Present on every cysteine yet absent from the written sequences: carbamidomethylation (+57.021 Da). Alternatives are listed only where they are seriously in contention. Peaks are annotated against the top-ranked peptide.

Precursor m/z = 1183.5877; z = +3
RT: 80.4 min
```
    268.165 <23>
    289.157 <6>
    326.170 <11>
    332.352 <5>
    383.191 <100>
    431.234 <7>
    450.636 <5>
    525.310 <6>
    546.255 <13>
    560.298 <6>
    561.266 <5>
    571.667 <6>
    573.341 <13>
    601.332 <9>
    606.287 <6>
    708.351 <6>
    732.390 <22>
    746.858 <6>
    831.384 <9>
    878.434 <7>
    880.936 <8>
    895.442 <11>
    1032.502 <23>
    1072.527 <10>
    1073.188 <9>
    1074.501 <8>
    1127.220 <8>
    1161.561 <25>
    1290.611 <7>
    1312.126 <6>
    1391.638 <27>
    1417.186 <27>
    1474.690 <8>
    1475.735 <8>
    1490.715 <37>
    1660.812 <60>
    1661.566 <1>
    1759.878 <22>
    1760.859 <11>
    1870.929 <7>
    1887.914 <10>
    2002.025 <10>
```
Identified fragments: 268.165 -> internal-PAV; 326.170 -> internal-DPL; 383.191 -> internal-PAVD; 431.234 -> b4; 560.298 -> y5; 573.341 -> a6; 601.332 -> b6; 732.390 -> y7; 878.434 -> y8-NH3; 895.442 -> y8; 1032.502 -> y9; 1072.527 -> y30+++; 1161.561 -> y10; 1290.611 -> y11; 1312.126 -> y24++; 1391.638 -> y12; 1417.186 -> y26++; 1474.690 -> y27++; 1490.715 -> y13; 1660.812 -> y15; 1759.878 -> y16; 1870.929 -> b18-H2O; 1887.914 -> y17
Sequences that fit:
1. GIYPAVDPLDSTSTMLQVGIVTEEHYATAENVK [fairly confident, 90%]
Chemical formula: C156H246N38O54S; Theoretical neutral mass: 3547.7392 Da; Share of listed intensity explained: 78%; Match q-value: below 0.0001; Species: Phaeodactylum tricornutum; Observed mass: 3547.741 Da; Stretches of unproven order: G1-Y3, A5-V6, P8-L9, D10-L16, G19-I20, A27-T28, A29-K33

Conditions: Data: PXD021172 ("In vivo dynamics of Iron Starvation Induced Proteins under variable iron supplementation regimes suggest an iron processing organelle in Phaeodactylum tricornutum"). The sample is from Phaeodactylum tricornutum. Sample details: material: cells. The proteins underwent trypsin digestion. Mass spectrometer used: Q Exactive Plus.